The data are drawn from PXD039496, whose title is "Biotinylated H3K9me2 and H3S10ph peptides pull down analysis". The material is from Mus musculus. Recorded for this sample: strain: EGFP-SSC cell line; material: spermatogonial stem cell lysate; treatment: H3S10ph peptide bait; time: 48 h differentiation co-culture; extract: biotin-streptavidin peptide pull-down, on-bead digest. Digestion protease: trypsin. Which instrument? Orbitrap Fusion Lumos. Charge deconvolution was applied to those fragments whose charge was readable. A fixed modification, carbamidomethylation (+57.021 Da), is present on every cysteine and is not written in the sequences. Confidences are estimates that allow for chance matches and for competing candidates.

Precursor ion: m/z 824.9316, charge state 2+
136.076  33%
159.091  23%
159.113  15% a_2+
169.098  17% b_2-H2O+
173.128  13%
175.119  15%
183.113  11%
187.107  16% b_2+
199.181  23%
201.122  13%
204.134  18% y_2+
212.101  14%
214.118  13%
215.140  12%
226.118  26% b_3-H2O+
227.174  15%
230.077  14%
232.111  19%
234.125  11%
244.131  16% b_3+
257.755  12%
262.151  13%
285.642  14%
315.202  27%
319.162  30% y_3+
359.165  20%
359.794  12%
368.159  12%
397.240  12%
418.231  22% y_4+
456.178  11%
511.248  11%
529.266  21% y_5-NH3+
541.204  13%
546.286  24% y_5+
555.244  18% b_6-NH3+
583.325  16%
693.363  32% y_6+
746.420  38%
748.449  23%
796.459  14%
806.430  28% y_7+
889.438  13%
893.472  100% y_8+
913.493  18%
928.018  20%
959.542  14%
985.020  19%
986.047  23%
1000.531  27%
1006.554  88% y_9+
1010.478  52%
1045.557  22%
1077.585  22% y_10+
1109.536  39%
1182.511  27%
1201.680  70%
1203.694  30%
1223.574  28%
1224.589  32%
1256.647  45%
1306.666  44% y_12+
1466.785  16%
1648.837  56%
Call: VSGVDNAISLFQVDGK
Estimated probability: 99%
Modifications: none; Elemental formula: C72H117N19O25; Theoretical neutral mass: 1647.8468 Da; Precursor mass error: +1.1 ppm; Share of listed intensity explained: 34%; Cleavages seen: 12 of 15; Species: Mus musculus; Neutral mass: 1647.849 Da; Peptide ends: one end was not made by the enzyme